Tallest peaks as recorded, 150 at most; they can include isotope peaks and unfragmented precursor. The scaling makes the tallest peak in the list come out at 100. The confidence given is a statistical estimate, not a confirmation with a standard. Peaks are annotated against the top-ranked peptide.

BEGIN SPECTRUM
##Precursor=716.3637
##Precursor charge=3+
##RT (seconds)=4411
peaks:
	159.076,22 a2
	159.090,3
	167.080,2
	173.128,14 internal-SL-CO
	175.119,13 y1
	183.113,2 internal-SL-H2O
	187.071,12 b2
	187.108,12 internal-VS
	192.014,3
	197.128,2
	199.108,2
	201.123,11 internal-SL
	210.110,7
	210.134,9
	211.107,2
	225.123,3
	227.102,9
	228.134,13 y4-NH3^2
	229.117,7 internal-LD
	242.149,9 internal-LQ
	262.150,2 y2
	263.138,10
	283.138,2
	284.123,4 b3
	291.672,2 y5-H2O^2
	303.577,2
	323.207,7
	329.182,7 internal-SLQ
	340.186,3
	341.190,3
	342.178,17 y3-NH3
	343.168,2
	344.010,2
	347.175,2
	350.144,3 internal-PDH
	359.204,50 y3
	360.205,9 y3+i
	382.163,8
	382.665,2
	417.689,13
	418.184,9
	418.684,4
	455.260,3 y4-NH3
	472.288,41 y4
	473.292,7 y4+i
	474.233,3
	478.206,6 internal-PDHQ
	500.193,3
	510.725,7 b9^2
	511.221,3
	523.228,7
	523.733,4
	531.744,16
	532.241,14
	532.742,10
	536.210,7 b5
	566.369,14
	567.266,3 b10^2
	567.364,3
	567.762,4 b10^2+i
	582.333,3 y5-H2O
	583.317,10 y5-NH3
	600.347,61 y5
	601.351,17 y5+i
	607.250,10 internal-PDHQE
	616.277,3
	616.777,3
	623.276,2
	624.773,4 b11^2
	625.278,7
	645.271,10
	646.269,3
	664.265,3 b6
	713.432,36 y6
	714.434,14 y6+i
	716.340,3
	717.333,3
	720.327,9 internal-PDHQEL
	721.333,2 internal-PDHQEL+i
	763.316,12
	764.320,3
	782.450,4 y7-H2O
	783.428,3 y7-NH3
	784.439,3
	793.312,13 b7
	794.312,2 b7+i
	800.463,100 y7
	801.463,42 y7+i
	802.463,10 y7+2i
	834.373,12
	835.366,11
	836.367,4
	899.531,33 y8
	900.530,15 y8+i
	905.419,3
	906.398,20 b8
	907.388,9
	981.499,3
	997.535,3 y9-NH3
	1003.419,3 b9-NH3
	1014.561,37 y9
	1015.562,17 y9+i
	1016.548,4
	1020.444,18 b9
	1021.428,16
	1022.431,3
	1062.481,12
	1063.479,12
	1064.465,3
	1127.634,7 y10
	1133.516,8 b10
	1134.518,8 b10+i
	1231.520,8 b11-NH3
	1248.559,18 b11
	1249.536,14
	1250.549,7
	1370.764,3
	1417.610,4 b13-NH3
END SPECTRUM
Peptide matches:
1) DAPDHQELNLDVSLQLPSR (0.99)
PTMs: none
Chemical formula: C91H147N27O33
Error: +1.8 ppm
Matched intensity: 70%
Cleavages seen: 16 of 18
Protein: Complement C3 (C3, P01024)
Location: 1285-1303
Protein's organism: Homo sapiens
Measured neutral mass: 2146.069 Da
Order not shown by the fragments: D1-A2, D4-H5

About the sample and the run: The sample comes from Homo sapiens. Sample details: material: aortic valve leaflet; extract: 4 M guanidine hydrochloride extract (core matrisome), deglycosylated. Protein cleavage by trypsin. MS instrument: Q Exactive HF | fragmentation: HCD.